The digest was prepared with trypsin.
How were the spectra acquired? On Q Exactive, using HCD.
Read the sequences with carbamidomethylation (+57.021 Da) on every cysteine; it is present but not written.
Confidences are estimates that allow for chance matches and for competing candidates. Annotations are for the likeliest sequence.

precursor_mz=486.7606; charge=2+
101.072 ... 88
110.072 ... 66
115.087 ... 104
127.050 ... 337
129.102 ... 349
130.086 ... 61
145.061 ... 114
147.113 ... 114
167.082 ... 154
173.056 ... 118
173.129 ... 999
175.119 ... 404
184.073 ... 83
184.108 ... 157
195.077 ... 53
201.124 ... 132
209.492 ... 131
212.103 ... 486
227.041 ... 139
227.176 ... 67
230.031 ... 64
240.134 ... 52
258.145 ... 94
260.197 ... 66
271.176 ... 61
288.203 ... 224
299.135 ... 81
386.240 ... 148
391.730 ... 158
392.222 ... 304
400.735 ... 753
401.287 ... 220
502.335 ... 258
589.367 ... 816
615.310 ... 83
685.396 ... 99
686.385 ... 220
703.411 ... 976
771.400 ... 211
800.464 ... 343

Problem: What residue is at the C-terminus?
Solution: The residue is arginine (R).

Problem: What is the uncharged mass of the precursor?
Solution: First m/z − 1.00728, then × 2: 971.507 Da.

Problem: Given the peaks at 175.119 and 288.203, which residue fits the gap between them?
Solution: The match is leucine or isoleucine (L/I): gap 113.084, residue mass 113.084.

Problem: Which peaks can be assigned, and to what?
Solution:
175.119	y1 +R
288.203	y2 +I
401.287	y3 +I
502.335	y4 +T
589.367	y5 +S
703.411	y6 +N
800.464	y7 +P
400.735	y7++
173.056	b2 +GD
271.176	y2-NH3
685.396	y6-H2O
686.385	y6-NH3
391.730	y7-H2O++
392.222	y7-NH3++
145.061	a2
184.108	internal-PN-CO
212.103	internal-PN
227.176	internal-II
299.135	internal-PNS

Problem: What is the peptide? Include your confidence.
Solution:
1) GDPNSTIIR, confident

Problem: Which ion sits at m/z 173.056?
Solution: The ion b2 gives the peak at m/z 173.056; it corresponds to the first 2 residues (GD), charge 1+.

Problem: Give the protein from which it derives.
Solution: FABP domain-containing protein (A0A1I8IW94), residues 288 to 296 (shared; other genes: 1).

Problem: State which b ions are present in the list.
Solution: b2.

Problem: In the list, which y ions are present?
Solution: y1, y2, y3, y4, y5, y6 and y7.